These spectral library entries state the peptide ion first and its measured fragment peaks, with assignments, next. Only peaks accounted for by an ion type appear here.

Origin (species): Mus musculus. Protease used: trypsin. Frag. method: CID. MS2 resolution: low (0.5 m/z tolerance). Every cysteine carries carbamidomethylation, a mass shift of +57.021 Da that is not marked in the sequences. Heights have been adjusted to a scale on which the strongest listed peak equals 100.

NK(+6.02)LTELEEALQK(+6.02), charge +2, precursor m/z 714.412
1066.49 -> I=100 y9
1179.66 -> I=62 y10
1067.51 -> I=48 y9+i
362.26 -> I=30 b3
836.42 -> I=30 y7
1180.61 -> I=29 y10+i
965.48 -> I=26 y8
344.20 -> I=17 b3-H2O
594.30 -> I=17 y5
723.34 -> I=15 y6
592.33 -> I=15 b5
465.32 -> I=15 y4
249.22 -> I=13 b2
837.41 -> I=13 y7+i
963.44 -> I=12 b8
657.57 -> I=12 y11(2+)
1147.62 -> I=12 b10
463.30 -> I=11 b4
1275.72 -> I=10 b11
232.22 -> I=10 b2-NH3
966.45 -> I=9 y8+i
834.39 -> I=9 b7
1034.51 -> I=8 b9
688.41 -> I=8 b6-NH3
1276.63 -> I=7 b11+i
394.24 -> I=6 y3
1148.53 -> I=6 b10+i
281.31 -> I=6 y2
595.22 -> I=5 y5+i
445.30 -> I=5 b4-H2O
964.47 -> I=5 b8+i
574.27 -> I=5 b5-H2O
835.49 -> I=4 b7+i
1161.62 -> I=4 y10-H2O
947.55 -> I=4 y8-H2O
466.18 -> I=4 y4+i
593.36 -> I=4 b5+i
576.24 -> I=3 y5-H2O
724.37 -> I=3 y6+i
687.33 -> I=3 b6-H2O
231.21 -> I=3 b2-H2O
1035.51 -> I=3 b9+i
363.28 -> I=3 b3+i
Confidence: near certain, 99%